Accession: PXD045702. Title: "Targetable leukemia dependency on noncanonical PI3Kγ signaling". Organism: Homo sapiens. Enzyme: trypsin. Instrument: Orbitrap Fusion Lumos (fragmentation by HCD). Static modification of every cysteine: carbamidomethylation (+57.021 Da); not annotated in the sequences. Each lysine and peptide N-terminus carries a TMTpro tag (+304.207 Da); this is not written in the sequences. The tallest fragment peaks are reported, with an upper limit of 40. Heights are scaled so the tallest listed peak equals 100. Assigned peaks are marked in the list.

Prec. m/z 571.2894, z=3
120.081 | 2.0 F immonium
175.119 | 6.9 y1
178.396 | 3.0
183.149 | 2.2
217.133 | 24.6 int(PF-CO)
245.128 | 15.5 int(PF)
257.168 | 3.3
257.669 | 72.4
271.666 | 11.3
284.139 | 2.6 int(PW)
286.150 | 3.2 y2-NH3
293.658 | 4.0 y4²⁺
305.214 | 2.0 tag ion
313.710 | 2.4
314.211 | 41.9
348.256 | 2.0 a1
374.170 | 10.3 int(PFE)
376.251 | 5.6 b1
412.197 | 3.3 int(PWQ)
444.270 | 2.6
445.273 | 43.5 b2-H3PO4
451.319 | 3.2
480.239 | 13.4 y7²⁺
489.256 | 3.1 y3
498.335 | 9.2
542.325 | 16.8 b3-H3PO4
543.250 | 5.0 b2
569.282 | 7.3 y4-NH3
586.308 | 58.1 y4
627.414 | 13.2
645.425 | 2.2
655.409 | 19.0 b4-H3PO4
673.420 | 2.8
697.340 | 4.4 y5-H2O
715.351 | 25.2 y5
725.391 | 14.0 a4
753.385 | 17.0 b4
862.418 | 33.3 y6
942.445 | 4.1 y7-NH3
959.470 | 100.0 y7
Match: AS[Phospho]PLPFEPWQR
Confidence: firm
Modifications: phosphorylation on S2; Chemical formula: C71[13C]7H116N17[15N]2O22P; Bond coverage: 8 of 10; Protein: Protein FAM117A (FAM117A, Q9C073); Protein positions: 427-437; Taxon: Homo sapiens; Observed mass: 1710.846 Da